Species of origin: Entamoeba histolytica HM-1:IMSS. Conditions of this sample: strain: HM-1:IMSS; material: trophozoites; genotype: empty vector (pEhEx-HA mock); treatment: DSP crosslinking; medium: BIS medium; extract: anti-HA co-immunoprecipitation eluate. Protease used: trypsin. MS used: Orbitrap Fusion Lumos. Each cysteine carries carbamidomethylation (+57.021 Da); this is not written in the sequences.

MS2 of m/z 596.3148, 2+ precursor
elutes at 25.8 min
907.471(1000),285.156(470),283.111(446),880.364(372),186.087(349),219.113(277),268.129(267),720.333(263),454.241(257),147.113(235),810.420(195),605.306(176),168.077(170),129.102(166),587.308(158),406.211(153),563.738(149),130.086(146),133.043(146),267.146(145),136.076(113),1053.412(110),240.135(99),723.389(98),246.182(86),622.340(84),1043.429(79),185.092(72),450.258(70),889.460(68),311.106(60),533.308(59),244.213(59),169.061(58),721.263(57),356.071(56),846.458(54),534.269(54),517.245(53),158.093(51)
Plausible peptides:
- QGVPSTTATTTK (firm, 99%)
Mods: none
Formula: C49H86N14O20
Calculated mass: 1190.6143 Da
Precursor mass error: +0.6 ppm
Matched intensity: 58%
Bonds covered: 7 of 11
From protein: methionine--tRNA ligase (EHI_079860, C4M2K7)
Protein positions: 566-577
Taxon: Entamoeba histolytica
Measured neutral mass: 1190.615 Da
Order taken from the database: Q1-G2, T7-A8
Fragment assignments:
907.471(1000) "y9",285.156(470) "b3",283.111(446) "?",880.364(372) "?",186.087(349) "b2",219.113(277) "?",268.129(267) "b3-17",720.333(263) "?",454.241(257) "y9^2+",147.113(235) "y1",810.420(195) "y8",605.306(176) "?",168.077(170) "b2-18",129.102(166) "y1-18",587.308(158) "precursor-18^2+",406.211(153) "?",563.738(149) "?",130.086(146) "y1-17",133.043(146) "?",267.146(145) "b3-18",136.076(113) "?",1053.412(110) "?",240.135(99) "?",723.389(98) "y7",246.182(86) "?",622.340(84) "y6",1043.429(79) "?",185.092(72) "PS internal",450.258(70) "y4",889.460(68) "y9-18",311.106(60) "?",533.308(59) "?",244.213(59) "?",169.061(58) "b2-17",721.263(57) "?",356.071(56) "?",846.458(54) "?",534.269(54) "?",517.245(53) "?",158.093(51) "a2"
Probably mixed in: M[Oxidation]YCDAQCVK/2 at m/z 595.74, with y2 246.182, b2 311.106, y3 406.211, y4 534.269, y5 605.306, y6 720.333, y7 880.364, y8 1043.429